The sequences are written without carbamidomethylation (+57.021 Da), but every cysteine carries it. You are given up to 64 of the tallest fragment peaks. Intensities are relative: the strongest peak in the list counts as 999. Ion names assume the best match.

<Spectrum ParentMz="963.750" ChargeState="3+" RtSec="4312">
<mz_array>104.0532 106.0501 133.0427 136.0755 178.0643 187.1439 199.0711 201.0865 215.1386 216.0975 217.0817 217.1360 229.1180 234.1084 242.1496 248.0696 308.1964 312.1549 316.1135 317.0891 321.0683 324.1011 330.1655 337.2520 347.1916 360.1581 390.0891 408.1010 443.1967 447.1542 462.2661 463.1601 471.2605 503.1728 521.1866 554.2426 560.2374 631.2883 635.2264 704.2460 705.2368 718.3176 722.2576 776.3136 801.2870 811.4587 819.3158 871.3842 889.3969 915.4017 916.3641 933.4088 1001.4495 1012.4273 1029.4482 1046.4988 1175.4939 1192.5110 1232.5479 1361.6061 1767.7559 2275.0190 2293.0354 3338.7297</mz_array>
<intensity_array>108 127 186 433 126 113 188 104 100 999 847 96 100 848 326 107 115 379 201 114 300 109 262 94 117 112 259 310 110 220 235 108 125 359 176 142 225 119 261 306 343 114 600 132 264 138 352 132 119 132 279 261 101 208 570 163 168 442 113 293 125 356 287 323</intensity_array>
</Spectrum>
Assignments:
* 106.0501 = y1
* 234.1084 = y2
* 347.1916 = y3
* 321.0683 = b2
* 408.1010 = b3
* 521.1866 = b4
* 635.2264 = b5
* 722.2576 = b6
* 819.3158 = b7
* 916.3641 = b8
* 1029.4482 = b9
* 1192.5110 = b10
* 1767.7559 = b15
* 216.0975 = y2-H2O
* 217.0817 = y2-NH3
* 330.1655 = y3-NH3
* 390.0891 = b3-H2O
* 503.1728 = b4-H2O
* 704.2460 = b6-H2O
* 705.2368 = b6-NH3
* 1012.4273 = b9-NH3
* 1175.4939 = b10-NH3
* 133.0427 = a1
* 1001.4495 = a9
* 187.1439 = int. TL-CO
* 201.0865 = int. AE
* 215.1386 = int. TL
* 229.1180 = int. ID
* 242.1496 = int. QI
* 248.0696 = int. CS
* 308.1964 = int. PPL
* 316.1135 = int. DAE
* 324.1011 = int. YC
* 360.1581 = int. MID
* 447.1542 = int. DAEM
* 463.1601 = int. CSSQ
* 471.2605 = int. PPLY
* 631.2883 = int. PPLYC
* 718.3176 = int. PPLYCS
* 104.0532 = immonium M
* 136.0755 = immonium Y
Peptide: CCSINSPPLYCSSQIDAEMIDTLQS (99%)
Mods: only the fixed ones
Explained intensity: 72%
Cleavages seen: 13 of 24
From protein: Vitamin D-binding protein (Gc, P21614)
Position in protein: 452-476
Organism: Mus musculus
Neutral mass: 2888.228 Da
Residues the ladder does not order: C11-I15, D16-T22

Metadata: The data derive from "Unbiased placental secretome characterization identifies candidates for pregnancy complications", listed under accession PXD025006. Sample: Mus musculus. The digest was prepared with trypsin. Spectra from Q Exactive.